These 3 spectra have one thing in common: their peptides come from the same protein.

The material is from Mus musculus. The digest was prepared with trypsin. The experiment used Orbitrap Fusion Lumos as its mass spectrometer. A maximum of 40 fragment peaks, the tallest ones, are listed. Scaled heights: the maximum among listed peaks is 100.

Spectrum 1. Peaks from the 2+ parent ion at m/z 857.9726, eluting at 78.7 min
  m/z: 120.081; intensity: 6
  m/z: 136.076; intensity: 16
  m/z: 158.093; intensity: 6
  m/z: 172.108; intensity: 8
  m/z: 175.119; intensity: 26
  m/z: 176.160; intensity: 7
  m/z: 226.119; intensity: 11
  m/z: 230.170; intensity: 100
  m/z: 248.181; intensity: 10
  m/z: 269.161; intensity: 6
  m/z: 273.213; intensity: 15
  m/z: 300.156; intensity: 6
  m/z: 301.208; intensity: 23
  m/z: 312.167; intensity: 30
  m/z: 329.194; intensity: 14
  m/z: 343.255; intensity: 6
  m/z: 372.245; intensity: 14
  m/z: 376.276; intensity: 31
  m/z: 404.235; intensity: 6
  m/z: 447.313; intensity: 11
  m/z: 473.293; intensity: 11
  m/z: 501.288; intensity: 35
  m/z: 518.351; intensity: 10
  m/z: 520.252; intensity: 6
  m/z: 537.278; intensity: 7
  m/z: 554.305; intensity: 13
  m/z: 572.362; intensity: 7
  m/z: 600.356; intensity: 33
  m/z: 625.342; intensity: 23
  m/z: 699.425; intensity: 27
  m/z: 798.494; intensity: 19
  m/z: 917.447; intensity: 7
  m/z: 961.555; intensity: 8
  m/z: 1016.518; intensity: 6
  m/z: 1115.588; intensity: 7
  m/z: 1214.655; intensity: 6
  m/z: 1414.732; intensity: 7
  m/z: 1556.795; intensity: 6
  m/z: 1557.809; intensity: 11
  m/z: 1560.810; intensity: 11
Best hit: (+229.16)-AAEVVVYEAPQPGR
Probability: 99%
Ion assignments: [(136.08, "imm(Y)"), (158.09, "y1-NH3"), (175.12, "y1"), (226.12, "int(PQ)"), (230.17, "intact tag"), (273.21, "a1"), (300.16, "int(AEV)"), (301.21, "b1"), (312.17, "y3-NH3"), (329.19, "y3"), (372.25, "b2"), (473.29, "a3"), (501.29, "b3"), (537.28, "y5-NH3"), (554.31, "y5"), (572.36, "a4"), (600.36, "b4"), (625.34, "y6"), (699.43, "b5"), (798.49, "b6"), (917.45, "y8"), (961.56, "b7"), (1016.52, "y9"), (1115.59, "y10"), (1214.66, "y11"), (1414.73, "y13")]

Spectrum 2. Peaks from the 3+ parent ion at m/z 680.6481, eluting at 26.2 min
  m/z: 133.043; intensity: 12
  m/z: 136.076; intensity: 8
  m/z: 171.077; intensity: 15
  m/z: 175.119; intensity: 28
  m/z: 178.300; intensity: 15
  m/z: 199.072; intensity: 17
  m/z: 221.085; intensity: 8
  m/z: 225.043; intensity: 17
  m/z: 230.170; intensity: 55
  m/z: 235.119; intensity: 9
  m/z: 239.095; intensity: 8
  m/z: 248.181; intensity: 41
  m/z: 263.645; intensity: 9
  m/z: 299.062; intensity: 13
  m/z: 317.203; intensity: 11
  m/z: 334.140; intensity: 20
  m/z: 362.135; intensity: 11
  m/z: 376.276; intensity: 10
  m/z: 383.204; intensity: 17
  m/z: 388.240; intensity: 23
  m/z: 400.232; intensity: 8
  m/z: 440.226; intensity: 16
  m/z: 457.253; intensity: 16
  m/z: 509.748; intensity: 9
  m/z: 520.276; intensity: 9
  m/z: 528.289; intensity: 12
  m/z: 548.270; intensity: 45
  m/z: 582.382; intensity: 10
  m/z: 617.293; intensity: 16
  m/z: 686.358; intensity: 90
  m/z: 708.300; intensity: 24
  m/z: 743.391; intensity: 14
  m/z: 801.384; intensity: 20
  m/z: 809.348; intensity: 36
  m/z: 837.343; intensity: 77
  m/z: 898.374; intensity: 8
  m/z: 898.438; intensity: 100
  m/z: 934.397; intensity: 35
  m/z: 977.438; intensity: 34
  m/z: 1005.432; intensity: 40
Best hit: (+229.16)-SAC(+57.02)C(+57.02)EPAHPDGTAGPGAR
Probability: 99%
Ion assignments: [(133.04, "imm(C(cam))"), (175.12, "y1"), (230.17, "intact tag"), (235.12, "int(HP)"), (317.20, "b1"), (383.20, "y4-NH3"), (388.24, "b2"), (400.23, "y4"), (440.23, "y5-NH3"), (457.25, "y5"), (520.28, "a3"), (528.29, "y6"), (548.27, "b3"), (686.36, "y8"), (708.30, "b4"), (801.38, "y9"), (809.35, "a5"), (837.34, "b5"), (898.44, "y10"), (934.40, "b6"), (977.44, "a7"), (1005.43, "b7")]

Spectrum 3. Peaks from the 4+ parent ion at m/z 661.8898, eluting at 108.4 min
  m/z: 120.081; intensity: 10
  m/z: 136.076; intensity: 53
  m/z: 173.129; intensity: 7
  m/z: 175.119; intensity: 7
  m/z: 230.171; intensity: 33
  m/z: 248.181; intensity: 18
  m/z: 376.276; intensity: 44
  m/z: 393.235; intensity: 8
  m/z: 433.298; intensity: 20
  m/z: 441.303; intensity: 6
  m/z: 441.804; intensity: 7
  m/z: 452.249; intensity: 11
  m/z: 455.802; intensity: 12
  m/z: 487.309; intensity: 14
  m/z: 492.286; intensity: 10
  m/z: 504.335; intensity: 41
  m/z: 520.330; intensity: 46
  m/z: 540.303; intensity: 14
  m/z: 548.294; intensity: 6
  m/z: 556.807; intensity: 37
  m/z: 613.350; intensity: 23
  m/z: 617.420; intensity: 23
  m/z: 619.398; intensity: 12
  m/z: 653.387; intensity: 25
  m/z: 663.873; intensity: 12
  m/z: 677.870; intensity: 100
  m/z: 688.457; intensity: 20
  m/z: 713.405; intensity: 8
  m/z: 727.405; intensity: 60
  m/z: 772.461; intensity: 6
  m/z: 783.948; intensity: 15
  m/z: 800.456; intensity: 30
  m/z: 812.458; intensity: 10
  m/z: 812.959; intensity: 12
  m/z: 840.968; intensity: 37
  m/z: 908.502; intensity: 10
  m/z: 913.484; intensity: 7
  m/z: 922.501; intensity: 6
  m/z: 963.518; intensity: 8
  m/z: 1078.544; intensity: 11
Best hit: (+229.16)-RYPTVHEIEVIGGYLALQK(+229.16)
Probability: 99%
Ion assignments: [(136.08, "imm(Y)"), (230.17, "intact tag"), (376.28, "y1"), (452.25, "b9^3"), (487.31, "y2-NH3"), (492.29, "b6^2"), (504.34, "y2"), (548.29, "b7-NH3^2"), (556.81, "b7^2"), (613.35, "b8^2"), (617.42, "y3"), (677.87, "b9^2"), (688.46, "y4"), (727.41, "b10^2"), (783.95, "b11^2"), (812.46, "b12^2"), (812.96, "b12^2 M+1"), (840.97, "b13^2"), (922.50, "b14^2")]

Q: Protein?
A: Taperin (Tprn, A2AI08).

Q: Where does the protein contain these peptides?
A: AAEVVVYEAPQPGR (120-133), SACCEPAHPDGTAGPGAR (208-225), RYPTVHEIEVIGGYLALQK (592-610).

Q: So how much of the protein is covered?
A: 7% of the sequence (51 out of 749 residues).